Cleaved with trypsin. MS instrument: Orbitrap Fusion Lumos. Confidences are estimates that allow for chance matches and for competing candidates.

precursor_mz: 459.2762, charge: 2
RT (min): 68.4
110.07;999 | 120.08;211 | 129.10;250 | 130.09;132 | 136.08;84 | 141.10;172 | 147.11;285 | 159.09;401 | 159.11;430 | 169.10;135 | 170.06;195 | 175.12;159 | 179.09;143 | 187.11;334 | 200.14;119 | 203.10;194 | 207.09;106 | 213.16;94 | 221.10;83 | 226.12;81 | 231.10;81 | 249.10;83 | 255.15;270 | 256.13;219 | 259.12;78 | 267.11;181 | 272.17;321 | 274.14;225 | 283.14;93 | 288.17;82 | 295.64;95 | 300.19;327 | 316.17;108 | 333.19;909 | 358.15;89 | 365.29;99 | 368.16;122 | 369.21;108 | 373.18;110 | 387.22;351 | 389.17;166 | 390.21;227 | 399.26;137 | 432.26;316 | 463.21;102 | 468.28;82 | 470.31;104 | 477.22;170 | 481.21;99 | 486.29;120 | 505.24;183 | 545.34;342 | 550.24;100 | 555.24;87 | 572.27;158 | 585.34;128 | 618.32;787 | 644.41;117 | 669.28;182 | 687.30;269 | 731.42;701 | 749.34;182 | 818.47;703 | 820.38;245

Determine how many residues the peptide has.
8 residues long.

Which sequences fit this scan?
VSSVLVWK
Match confidence: 0.99
Not ruled out: none

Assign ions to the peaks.
147.11 y1 +K, 333.19 y2 +W, 432.26 y3 +V, 545.34 y4 +L, 644.41 y5 +V, 818.47 y7 +SS, 187.11 b2 +VS, 274.14 b3 +S, 486.29 b5 +VL, 129.10 y1-H2O, 130.09 y1-NH3, 316.17 y2-NH3, 169.10 b2-H2O, 256.13 b3-H2O, 468.28 b5-H2O, 159.11 a2, 300.19 int. SVL, 387.22 int. SSVL, 399.26 int. SVLV, 159.09 W immonium

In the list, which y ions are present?
y1, y2, y3, y4, y5 and y7.